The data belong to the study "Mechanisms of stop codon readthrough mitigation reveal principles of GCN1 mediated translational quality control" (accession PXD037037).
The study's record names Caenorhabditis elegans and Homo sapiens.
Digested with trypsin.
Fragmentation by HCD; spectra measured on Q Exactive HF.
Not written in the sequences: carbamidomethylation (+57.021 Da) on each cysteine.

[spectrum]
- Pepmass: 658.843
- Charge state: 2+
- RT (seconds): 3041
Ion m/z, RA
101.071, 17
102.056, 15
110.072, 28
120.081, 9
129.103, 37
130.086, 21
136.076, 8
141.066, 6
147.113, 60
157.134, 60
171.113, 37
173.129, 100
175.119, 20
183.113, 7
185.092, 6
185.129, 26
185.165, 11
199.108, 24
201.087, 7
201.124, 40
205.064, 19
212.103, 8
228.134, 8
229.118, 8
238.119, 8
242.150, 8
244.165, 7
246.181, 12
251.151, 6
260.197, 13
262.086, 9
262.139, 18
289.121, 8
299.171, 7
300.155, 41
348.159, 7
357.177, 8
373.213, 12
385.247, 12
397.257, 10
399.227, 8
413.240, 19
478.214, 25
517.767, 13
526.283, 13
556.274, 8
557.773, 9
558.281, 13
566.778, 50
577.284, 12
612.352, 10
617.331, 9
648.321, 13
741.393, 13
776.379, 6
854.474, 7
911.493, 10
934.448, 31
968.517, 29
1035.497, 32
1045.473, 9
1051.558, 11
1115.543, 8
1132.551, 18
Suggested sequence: ALPTGTQAVSEDK
ID confidence: 99%
Elemental formula: C55H93N15O22
Cleavages seen: 9 of 12
Species: Caenorhabditis elegans
Neutral mass: 1315.671 Da
Residues whose order the peaks leave open: A1-L2, G5-T6, S10-E11
Matched peaks:
m/z 147.113: y1
m/z 262.139: y2
m/z 478.214: y4
m/z 577.284: y5
m/z 648.321: y6
m/z 776.379: y7
m/z 934.448: y9
m/z 1035.497: y10
m/z 1132.551: y11
m/z 566.778: y11++
m/z 185.129: b2
m/z 129.103: y1-H2O
m/z 130.086: y1-NH3
m/z 557.773: y11-H2O++
m/z 157.134: a2
m/z 299.171: int(QAV)
m/z 357.177: int(PTGT)
m/z 556.274: int(PTGTQA)
m/z 101.071: Q immonium
m/z 102.056: E immonium